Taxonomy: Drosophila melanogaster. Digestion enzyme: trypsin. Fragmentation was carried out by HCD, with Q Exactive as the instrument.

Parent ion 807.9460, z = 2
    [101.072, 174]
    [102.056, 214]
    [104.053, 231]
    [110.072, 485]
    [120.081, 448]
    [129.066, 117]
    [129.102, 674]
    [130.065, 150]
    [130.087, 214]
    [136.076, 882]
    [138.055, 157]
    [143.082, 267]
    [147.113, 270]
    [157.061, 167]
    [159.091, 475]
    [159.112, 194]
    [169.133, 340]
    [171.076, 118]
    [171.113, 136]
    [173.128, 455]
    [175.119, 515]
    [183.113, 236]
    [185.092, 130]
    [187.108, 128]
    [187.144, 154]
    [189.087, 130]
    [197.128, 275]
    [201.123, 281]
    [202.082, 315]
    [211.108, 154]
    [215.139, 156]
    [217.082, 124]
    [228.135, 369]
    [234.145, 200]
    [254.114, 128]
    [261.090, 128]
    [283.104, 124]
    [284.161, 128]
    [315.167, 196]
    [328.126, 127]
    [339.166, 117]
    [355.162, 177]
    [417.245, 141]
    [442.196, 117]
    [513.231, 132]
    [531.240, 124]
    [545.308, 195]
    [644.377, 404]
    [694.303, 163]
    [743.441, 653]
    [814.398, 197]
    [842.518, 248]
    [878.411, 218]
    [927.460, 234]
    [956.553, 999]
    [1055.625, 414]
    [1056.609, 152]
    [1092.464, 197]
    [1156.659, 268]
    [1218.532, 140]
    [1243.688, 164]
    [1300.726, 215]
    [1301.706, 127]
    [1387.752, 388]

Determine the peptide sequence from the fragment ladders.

The precursor ion at m/z 807.9460 carries charge 2+, so its neutral mass is 1613.877 Da.

Starting from water plus a proton (19.018), the y series reads from the C-terminus:
y1 175.119: +156.101 = R
y3 417.245: +242.126 = possibly E + L/I, or K + N (order not shown)
y4 545.308: +128.063 = Q
y5 644.377: +99.069 = V
y6 743.441: +99.064 = V
y7 842.518: +99.077 = V
y8 956.553: +114.035 = N
y9 1055.625: +99.072 = V
y10 1156.659: +101.034 = T
y11 1243.688: +87.029 = S
y12 1300.726: +57.038 = G
y13 1387.752: +87.026 = S
MH+ exceeds the last y ion by 227.13, corresponding to possibly A + R, or L/I + N, or Q + V (order not shown)

b series | from N-terminus | start H+ (1.007):
b2 228.135: +227.128 = possibly A + R, or L/I + N, or Q + V (order not shown)
b3 315.167: +87.032 = S

What the steps support is <gap 227.128>SGSTVNVVVQ<gap 242.126>R; they leave the rest open.

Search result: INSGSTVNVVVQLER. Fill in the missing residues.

227.128 Da is IN, whose residues add up to 227.127.
242.126 Da is LE, whose residues add up to 242.127.
Total: 1613.874 Da calculated, 1613.877 Da from the precursor.

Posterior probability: 99%
Labelled peaks: 175.119 is y1, 417.245 is y3, 545.308 is y4, 644.377 is y5, 743.441 is y6, 842.518 is y7, 956.553 is y8, 1055.625 is y9, 1156.659 is y10, 1243.688 is y11, 1300.726 is y12, 1387.752 is y13, 228.135 is b2, 315.167 is b3, 211.108 is b2-NH3, 355.162 is b4-NH3, 442.196 is b5-NH3, 101.072 is Q immonium, 102.056 is E immonium